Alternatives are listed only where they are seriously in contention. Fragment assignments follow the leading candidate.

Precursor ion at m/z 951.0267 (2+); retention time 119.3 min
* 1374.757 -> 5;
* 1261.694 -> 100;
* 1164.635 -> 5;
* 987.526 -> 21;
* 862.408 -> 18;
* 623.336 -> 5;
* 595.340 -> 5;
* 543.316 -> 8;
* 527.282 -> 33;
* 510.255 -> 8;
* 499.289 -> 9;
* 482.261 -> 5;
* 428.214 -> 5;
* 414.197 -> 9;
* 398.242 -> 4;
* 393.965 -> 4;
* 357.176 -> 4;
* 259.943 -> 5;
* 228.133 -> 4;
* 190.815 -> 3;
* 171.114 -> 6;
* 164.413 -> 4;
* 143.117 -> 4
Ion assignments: 1164.635 [y10] | 1261.694 [y11] | 1374.757 [y12] | 171.114 [b2] | 414.197 [b4] | 527.282 [b5] | 510.255 [b5-NH3] | 623.336 [b6-NH3] | 143.117 [a2] | 499.289 [a5] | 228.133 [internal NL] | 357.176 [internal ENL]
Suggested sequence: AVENLIPPVQHSLLDQK (high)
Modified residues: none
Calculated mass: 1900.0418 Da
Precursor error: -1.6 ppm
Intensity explained: 70%
Cleavages seen: 5 of 16
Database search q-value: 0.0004
Organism: Mus musculus
Neutral mass: 1900.039 Da
Order not shown by the fragments: A1-V2, E3-N4, P8-K17

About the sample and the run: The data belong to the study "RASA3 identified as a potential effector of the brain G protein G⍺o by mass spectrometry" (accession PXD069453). The sample under study is from Mus musculus. Sample details: material: whole brain lysate immunoprecipitate; treatment: anti-Gαo IP, GDP; dose: 100 µM nucleotide; extract: gel plug in-gel tryptic digest. The enzyme used for digestion was trypsin. Fragmentation: HCD; instrument: Q Exactive Plus.